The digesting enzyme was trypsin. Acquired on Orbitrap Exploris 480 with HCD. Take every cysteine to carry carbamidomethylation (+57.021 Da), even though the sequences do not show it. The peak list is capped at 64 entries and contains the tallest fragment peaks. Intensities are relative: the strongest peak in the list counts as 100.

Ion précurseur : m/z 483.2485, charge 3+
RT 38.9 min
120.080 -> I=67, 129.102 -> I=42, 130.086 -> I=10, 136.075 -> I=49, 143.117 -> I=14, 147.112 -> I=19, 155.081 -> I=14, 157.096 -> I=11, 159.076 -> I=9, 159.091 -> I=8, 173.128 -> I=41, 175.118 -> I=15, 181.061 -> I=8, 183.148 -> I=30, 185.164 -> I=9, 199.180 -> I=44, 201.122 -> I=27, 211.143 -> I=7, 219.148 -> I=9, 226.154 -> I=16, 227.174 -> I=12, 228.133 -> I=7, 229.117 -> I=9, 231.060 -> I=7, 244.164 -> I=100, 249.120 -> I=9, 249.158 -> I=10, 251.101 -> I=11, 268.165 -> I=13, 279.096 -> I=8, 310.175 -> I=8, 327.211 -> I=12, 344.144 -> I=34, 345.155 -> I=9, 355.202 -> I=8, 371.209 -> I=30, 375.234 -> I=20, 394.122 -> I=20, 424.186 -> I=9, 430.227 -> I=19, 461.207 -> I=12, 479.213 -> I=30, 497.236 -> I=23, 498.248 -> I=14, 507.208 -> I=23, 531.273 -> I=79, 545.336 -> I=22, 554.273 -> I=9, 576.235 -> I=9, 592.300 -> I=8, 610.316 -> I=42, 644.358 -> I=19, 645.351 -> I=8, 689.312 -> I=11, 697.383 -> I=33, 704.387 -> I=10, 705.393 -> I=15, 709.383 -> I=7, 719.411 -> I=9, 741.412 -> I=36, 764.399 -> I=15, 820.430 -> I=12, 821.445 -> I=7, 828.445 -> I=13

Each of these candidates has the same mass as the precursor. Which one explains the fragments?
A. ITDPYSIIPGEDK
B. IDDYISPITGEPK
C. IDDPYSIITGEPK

B (IDDYISPITGEPK). b and y ions matched to peaks: 1 for A, 12 for B and 8 for C.

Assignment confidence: secure, 99%
Peak assignments: 147.112 y1 | 244.164 y2 | 430.227 y4 | 531.273 y5 | 644.358 y6 | 741.412 y7 | 371.209 y7 2+ | 828.445 y8 | 610.316 y11 2+ | 229.117 b2 | 344.144 b3 | 507.208 b4 | 129.102 y1-H2O | 130.086 y1-NH3 | 226.154 y2-H2O | 689.312 b6-H2O | 201.122 a2 | 479.213 a4 | 159.076 internal TG | 183.148 internal PI-CO | 211.143 internal PI | 231.060 internal DD | 251.101 internal DY-CO | 279.096 internal DY | 394.122 internal DDY | 136.075 Y immonium